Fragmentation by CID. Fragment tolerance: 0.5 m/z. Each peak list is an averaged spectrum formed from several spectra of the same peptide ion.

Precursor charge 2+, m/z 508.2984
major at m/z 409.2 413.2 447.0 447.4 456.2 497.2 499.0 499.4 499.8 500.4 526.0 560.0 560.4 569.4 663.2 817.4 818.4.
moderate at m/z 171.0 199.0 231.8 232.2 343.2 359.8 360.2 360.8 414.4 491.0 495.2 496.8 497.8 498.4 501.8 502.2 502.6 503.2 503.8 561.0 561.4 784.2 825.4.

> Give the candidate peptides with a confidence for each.
VVSGILSQGR (firm)

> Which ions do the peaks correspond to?
a2 at 171.0; b2 at 199.0; y2 at 232.2; b4 at 343.2; y3 at 360.2; y8++ at 409.2; y4 at 447.4; b5 at 456.2; precursor-H2O++ at 499.4; y5 at 560.4; b6 at 569.4; y8 at 817.4; y8 M+1 at 818.4

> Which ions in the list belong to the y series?
y2, y3, y4, y5 and y8.

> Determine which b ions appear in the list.
b2, b4, b5 and b6.

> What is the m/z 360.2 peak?
The peak at m/z 360.2 is the ion y3, which here means the last 3 residues (QGR), charge 1+.